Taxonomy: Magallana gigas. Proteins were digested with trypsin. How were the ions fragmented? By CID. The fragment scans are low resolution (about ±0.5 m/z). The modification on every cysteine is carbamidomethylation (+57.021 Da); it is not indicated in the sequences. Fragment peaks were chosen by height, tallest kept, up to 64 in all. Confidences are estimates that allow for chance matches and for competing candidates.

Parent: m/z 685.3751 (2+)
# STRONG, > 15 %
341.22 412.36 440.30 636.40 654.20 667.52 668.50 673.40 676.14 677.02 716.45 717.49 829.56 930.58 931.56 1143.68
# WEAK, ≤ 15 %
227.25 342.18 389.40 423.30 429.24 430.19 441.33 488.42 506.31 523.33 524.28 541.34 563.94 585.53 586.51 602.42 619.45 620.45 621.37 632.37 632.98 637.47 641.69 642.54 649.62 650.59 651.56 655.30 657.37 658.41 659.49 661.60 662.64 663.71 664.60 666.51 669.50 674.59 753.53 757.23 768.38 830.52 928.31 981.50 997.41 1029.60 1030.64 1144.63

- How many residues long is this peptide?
  Its length is 12 residues.

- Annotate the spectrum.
  b(2)+ at 227.25; b(3)+ at 341.22; y(3)+ at 389.40; a(4)+ at 412.36; b(4)-NH3+ at 423.30; b(4)+ at 440.30; b(4)+ isotope at 441.33; y(4)+ at 488.42; b(5)-H2O+ at 523.33; b(5)+ at 541.34; y(5)+ at 602.42; b(6)-H2O+ at 636.40; b(6)-H2O+ isotope at 637.47; prec-H2O++ at 676.14; y(6)+ at 716.45; y(6)+ isotope at 717.49; b(7)+ at 768.38; y(7)+ at 829.56; y(7)+ isotope at 830.52; y(8)+ at 930.58; y(8)+ isotope at 931.56; b(9)+ at 981.50; y(9)+ at 1029.60; y(9)+ isotope at 1030.64; y(10)+ at 1143.68; y(10)+ isotope at 1144.63

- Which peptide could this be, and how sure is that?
  PENVTINNVTLR
Estimated confidence: secure, 99%
Competing matches: none found

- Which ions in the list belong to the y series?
  y3, y4, y5, y6, y7, y8, y9 and y10.

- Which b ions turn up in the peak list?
  b2, b3, b4, b5, b7 and b9.

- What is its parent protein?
  Choline dehydrogenase (A0A8W8K470), residues 56 to 67.

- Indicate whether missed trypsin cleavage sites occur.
  Count: 0.